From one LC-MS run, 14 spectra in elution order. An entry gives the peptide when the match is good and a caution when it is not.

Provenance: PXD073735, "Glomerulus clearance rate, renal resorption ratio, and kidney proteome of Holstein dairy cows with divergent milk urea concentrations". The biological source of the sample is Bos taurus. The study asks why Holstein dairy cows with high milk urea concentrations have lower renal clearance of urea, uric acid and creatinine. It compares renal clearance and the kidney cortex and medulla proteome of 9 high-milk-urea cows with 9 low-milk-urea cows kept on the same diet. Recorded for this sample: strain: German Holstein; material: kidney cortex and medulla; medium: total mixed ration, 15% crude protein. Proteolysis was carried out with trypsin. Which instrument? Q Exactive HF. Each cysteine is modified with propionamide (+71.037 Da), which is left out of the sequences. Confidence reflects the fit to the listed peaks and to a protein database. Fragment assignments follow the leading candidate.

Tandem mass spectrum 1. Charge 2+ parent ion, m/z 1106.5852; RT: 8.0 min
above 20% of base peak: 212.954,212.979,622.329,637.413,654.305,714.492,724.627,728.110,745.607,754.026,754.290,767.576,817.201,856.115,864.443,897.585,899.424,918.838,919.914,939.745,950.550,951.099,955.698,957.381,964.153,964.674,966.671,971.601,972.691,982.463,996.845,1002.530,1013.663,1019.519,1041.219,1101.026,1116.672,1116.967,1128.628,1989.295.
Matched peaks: none
Best hit: none found

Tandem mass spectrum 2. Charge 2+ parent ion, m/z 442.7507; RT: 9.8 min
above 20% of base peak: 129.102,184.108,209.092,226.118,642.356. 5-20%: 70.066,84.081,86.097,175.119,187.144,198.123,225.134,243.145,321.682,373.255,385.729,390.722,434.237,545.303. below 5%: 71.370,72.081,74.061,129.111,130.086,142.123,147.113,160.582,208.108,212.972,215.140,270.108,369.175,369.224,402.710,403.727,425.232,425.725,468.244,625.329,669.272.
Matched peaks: none
Best hit: none found

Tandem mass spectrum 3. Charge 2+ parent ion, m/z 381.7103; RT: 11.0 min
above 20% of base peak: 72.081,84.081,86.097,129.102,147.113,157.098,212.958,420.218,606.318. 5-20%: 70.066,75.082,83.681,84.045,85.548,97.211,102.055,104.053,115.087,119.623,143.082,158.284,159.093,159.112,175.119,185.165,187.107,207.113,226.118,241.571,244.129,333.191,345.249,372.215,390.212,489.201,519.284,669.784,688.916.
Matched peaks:
mz,ion
175.12,y1
333.19,y3
420.22,y4
519.28,y5
606.32,y6
157.10,b2
244.13,b3
226.12,b3-18
129.10,a2
159.11,internal VS-28
187.11,internal VS
72.08,Imm-V
Best hit: GVSVSSAR
Estimated probability: 0.80
Could also be: something unlisted, probability 0.20

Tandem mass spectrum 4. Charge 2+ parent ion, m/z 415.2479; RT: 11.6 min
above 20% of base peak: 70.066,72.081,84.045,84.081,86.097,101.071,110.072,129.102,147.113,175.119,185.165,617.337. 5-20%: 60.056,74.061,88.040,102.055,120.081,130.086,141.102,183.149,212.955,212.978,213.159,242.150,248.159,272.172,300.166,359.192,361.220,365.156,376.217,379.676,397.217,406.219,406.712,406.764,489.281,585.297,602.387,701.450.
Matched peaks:
mz,ion
175.12,y1
361.22,y3
489.28,y4
617.34,y5
213.16,b2
300.17,y5-18(2+)
185.17,a2
72.08,Imm-V
84.05,Imm-Q-17
86.10,Imm-L/I
101.07,Imm-Q
Best hit: VIQQSVR
Estimated probability: 0.40
Could also be: VLQVGSAR, probability 0.20; something unlisted, probability 0.40

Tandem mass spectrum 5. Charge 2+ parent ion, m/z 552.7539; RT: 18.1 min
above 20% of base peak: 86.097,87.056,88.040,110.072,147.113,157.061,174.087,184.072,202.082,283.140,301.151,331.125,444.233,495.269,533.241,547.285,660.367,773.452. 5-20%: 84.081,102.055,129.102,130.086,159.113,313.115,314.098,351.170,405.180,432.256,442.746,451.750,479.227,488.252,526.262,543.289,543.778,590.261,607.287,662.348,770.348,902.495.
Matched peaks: none
Best hit: unidentified
Part of the spectrum fits: NSELLDREK/2 at m/z 552.29, with y1 147.11, b2 202.08, b3 331.13, y3 432.26, y4 547.29, y5 660.37, y6 773.45, y7 902.50

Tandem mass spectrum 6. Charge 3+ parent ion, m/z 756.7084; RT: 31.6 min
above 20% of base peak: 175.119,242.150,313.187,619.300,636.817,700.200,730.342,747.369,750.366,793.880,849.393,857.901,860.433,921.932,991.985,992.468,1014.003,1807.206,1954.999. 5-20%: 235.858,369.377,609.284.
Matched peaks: none
Best hit: unassigned

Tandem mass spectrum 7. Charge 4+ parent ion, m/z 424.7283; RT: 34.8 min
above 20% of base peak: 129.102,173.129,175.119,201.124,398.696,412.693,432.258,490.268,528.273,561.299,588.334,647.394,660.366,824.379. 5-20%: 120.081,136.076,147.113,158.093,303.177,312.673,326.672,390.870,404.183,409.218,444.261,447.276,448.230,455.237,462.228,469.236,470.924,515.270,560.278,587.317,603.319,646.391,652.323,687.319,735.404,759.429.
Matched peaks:
mz,ion
175.12,y1
432.26,y4
561.30,y5
660.37,y6
759.43,y7
470.92,y12(3+)
528.27,y14(3+)
469.24,b8(2+)
158.09,y1-17
652.32,b12-18(2+)
448.23,internal PNHV
515.27,internal FRPN
120.08,Imm-F
Best hit: IGDFRPNHVVEGTVR
Estimated probability: 0.98
Explained intensity: 35% | Protein's organism: Bos taurus | Stretches of unproven order: G2-D3, F4-H8, G12-V14

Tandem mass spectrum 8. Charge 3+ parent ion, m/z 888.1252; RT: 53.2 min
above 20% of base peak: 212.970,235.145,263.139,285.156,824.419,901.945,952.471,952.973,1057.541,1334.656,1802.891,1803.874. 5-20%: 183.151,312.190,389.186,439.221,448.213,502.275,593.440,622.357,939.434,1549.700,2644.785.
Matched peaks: none
Best hit: unidentified

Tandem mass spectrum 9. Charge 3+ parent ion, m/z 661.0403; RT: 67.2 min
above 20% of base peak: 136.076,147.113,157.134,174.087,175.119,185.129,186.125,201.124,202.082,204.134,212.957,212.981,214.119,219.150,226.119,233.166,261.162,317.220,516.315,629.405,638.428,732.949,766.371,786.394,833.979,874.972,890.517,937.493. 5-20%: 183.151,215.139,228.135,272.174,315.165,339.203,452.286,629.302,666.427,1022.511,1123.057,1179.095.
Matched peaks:
mz,ion
147.11,y1
204.13,y2
317.22,y3
732.95,y13(2+)
833.98,y15(2+)
890.52,y16(2+)
202.08,b2
315.17,b3
186.13,y2-18
174.09,a2
Best hit: NSLSDPNIDRINLVILGK
Estimated probability: 0.90
Explained intensity: 33% | Protein's organism: Bos taurus | Stretches of unproven order: N1-S2, S4-D5, P6-I15

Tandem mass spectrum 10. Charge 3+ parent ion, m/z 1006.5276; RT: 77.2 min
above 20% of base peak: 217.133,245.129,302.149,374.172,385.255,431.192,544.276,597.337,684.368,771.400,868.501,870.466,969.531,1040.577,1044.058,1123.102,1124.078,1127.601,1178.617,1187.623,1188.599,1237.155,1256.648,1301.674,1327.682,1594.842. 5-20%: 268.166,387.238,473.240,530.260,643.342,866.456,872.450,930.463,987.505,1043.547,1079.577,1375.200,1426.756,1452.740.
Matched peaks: none
Best hit: unknown
Part of the spectrum fits: IGPFEVESALIEHPAVAESAVVSSPDPIR/3 at m/z 1006.19, with b3 268.17, y3 385.26, b5 544.28, y5 597.34, b6 643.34, y6 684.37, y7 771.40, y8 870.47, y9 969.53, y10 1040.58, b10 1043.55, y11 1127.60, y12 1256.65, y13 1327.68, y14 1426.76, y16 1594.84

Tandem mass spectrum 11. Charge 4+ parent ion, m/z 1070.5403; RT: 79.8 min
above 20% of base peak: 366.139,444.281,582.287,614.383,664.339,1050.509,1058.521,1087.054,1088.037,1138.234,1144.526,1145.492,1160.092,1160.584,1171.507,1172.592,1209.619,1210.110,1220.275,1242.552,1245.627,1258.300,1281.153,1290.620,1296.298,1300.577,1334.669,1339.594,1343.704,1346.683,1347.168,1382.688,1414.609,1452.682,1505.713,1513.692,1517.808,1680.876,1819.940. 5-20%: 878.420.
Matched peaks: none
Best hit: unknown

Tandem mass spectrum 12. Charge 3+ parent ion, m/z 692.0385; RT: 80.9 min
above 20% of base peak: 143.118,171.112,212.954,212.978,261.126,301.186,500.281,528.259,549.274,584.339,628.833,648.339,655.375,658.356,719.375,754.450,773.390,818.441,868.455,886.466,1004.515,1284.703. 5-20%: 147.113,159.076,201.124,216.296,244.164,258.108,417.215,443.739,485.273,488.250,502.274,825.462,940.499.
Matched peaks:
mz,ion
147.11,y1
658.36,y5
886.47,y7
443.74,y7(2+)
628.83,y10(2+)
648.34,b4
818.44,b6
868.46,y7-18
Best hit: FKWWGLQNKVENFIHK
Estimated probability: 0.55
Could also be: something unlisted, probability 0.45

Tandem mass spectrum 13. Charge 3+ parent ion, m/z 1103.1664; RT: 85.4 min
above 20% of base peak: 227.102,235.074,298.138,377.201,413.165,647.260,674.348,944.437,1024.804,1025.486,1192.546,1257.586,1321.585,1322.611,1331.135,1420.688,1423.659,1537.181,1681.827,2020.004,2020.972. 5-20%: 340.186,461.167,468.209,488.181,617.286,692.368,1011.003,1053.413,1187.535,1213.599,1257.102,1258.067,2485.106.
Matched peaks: none
Best hit: no confident match

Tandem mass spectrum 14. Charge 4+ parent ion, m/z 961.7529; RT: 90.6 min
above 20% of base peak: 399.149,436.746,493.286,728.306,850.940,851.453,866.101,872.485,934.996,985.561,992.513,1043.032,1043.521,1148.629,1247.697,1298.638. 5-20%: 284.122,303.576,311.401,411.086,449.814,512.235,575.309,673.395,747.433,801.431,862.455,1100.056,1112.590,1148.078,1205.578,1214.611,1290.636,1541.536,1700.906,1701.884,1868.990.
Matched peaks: none
Best hit: no peptide assigned